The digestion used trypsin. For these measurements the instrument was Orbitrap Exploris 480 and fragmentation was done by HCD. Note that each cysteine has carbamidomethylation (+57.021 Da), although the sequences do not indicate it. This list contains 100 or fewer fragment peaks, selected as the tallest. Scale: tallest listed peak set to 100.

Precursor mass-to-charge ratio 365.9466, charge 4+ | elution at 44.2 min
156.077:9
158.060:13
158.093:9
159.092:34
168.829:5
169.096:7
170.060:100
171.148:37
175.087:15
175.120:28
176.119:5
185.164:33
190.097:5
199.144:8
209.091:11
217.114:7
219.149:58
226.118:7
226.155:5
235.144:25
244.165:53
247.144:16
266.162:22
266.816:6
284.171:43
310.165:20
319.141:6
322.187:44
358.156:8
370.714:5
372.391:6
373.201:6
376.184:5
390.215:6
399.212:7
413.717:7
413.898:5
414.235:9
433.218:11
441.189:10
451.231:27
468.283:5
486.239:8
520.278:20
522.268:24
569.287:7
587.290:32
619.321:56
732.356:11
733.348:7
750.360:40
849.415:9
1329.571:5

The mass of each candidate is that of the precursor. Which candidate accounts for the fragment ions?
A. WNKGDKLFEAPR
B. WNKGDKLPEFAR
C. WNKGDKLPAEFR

C (WNKGDKLPAEFR).

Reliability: 0.99
Identified fragments: 158.093 y1-NH3 | 159.092 immonium W | 175.120 y1 | 217.114 y3-H2O(2+) | 226.118 y3(2+) | 310.165 y5(2+) | 322.187 y2 | 414.235 GDKL internal | 433.218 y3-H2O | 451.231 y3 | 522.268 y4 | 619.321 y5